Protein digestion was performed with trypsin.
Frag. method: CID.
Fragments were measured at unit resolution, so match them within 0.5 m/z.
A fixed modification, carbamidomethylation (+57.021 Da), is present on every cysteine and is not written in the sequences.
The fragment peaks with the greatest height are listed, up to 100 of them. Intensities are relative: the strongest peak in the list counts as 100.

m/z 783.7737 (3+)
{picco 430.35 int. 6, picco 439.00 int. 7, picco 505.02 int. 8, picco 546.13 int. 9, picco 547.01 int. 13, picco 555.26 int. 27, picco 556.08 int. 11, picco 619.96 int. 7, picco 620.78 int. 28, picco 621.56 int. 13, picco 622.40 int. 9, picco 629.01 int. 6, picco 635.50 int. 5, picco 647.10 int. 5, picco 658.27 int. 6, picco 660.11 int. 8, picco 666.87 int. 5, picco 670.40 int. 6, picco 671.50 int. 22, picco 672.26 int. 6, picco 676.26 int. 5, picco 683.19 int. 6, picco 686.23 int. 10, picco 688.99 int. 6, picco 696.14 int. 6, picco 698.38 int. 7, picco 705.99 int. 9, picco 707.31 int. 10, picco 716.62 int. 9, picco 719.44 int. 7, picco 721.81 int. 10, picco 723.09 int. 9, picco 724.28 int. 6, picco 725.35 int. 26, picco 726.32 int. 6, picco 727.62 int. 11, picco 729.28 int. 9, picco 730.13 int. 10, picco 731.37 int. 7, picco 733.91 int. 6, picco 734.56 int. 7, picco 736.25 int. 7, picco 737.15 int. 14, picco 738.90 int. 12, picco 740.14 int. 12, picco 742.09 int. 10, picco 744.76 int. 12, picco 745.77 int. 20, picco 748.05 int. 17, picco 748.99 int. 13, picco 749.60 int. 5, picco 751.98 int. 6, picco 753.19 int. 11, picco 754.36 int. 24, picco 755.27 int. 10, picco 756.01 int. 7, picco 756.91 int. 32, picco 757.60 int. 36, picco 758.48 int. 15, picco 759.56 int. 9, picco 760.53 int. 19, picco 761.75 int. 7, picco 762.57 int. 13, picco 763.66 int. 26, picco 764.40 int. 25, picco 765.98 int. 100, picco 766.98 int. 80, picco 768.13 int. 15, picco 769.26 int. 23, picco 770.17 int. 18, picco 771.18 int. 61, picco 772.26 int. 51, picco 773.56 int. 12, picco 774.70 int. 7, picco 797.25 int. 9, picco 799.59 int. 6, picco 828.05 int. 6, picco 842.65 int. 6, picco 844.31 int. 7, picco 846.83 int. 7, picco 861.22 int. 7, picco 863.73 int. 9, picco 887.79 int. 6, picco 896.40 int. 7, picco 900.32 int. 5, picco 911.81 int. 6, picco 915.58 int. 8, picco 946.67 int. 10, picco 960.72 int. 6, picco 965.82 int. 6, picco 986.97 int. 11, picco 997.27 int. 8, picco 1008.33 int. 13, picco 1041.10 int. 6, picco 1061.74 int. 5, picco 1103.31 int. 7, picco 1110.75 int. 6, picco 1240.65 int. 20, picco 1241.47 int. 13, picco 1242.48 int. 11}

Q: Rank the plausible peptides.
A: HIGMIAGGTGITPMLQIVEAVLK
Certainty: 0.99
Other contenders: none

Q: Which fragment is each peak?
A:
658.27 → y6
771.18 → y7
1240.65 → y11
620.78 → y11++
671.50 → y12++
727.62 → y13++
756.91 → y14++
863.73 → y17++
439.00 → b4
737.15 → b8
1008.33 → b11
555.26 → b12++
986.97 → b20-H2O++
1241.47 → y11 isotope

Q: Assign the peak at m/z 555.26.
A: m/z 555.26 is b12++: the first 12 residues (HIGMIAGGTGIT), charge 2+.

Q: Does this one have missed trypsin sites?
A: It has none.